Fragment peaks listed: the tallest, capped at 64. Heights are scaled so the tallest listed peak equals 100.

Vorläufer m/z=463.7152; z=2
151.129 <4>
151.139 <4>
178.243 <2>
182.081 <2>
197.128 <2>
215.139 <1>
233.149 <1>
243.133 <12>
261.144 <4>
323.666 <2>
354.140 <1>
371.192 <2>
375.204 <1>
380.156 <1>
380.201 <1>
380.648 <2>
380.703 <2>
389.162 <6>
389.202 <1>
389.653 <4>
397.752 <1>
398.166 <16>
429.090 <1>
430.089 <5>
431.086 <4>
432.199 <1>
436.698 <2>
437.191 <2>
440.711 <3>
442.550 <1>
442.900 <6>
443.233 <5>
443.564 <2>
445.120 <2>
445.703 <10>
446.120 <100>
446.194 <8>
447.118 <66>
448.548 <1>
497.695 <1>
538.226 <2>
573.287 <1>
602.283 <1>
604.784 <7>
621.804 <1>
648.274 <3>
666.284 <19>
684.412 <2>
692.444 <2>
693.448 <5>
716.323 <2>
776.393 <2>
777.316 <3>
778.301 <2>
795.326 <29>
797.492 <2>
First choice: DHTPSQEL
Probability correct: 99%
Mods: none | Formula: C38H59N11O16 | Monoisotopic mass: 925.4141 Da | Precursor mass error: +1.9 ppm | Explained intensity: 28% | Backbone bonds with an ion: 4 of 7 | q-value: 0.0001 | Source protein: N(6)-adenosine-methyltransferase catalytic subunit METTL3 (METTL3, Q86U44) | Position in protein: 346-353 | Neutral mass: 925.416 Da | Stretches of unproven order: D1-T3, P4-S5
Marked peaks: 243.133 [y2-18]; 261.144 [y2]; 354.140 [b3]; 371.192 [y3-18]; 389.162 [b7-18^2+]; 389.202 [y3]; 389.653 [b7-17^2+]; 398.166 [b7^2+]; 538.226 [b5]; 573.287 [y5]; 648.274 [b6-18]; 666.284 [b6]; 777.316 [b7-18]; 778.301 [b7-17]; 795.326 [b7]

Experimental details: Organism: Homo sapiens. Conditions of this sample: material: CD34-enriched hematopoietic progenitor cells from mobilized blood; clinical group: benign (no hematological malignancy); extract: HLA class I peptides (W6/32 immunoaffinity); method: nano-LC-MS/MS, Orbitrap Fusion Lumos, CID, positive. Prep note: protease digestion skipped. Method used for fragmentation: CID.